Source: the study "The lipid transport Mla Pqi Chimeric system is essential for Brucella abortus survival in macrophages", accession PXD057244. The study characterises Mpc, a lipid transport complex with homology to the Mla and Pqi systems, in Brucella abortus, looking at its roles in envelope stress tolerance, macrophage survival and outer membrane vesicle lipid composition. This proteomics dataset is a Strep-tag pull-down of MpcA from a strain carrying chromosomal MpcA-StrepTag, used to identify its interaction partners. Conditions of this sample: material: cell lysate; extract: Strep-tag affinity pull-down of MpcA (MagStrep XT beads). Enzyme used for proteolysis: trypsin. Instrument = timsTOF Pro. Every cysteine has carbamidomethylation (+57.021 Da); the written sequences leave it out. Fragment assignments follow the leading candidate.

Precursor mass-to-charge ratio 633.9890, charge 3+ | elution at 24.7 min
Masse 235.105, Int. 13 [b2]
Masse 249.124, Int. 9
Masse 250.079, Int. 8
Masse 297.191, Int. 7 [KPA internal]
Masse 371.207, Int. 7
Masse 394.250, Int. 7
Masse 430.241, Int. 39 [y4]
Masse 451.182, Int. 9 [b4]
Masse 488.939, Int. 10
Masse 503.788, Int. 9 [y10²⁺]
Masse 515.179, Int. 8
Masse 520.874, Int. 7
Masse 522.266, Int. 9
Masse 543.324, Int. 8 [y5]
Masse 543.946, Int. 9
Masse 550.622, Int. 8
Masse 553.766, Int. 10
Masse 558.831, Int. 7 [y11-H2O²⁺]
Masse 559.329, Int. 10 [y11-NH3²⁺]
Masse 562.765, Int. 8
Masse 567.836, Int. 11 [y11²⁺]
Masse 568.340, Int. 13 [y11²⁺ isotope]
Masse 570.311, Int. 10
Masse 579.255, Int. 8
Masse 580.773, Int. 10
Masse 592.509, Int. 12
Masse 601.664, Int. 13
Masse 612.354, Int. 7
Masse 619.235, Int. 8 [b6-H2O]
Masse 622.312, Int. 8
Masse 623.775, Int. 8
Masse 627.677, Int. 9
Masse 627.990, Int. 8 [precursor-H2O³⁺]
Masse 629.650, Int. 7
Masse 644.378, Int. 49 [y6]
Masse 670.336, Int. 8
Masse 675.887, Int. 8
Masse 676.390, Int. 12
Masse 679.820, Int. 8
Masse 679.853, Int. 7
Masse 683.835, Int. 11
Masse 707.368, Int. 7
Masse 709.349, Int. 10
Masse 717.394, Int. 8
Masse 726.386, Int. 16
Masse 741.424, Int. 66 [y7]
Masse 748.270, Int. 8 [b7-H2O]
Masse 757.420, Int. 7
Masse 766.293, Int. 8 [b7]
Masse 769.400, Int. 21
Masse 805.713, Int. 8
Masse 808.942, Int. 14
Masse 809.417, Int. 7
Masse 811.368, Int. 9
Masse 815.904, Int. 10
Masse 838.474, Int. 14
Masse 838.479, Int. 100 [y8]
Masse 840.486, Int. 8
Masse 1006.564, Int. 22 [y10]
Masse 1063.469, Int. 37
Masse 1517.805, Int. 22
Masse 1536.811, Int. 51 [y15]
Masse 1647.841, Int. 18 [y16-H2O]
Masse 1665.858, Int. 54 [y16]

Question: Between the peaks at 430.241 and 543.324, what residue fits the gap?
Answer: The distance between the peaks is 113.083, which fits the residue mass of leucine or isoleucine (L/I), 113.084.

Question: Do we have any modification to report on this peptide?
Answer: Modifications to report: none.

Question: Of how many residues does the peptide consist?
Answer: Number of residues: 18.

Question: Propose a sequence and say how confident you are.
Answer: SFESGEEKPAPPTIPGRT
ID confidence: secure, 99%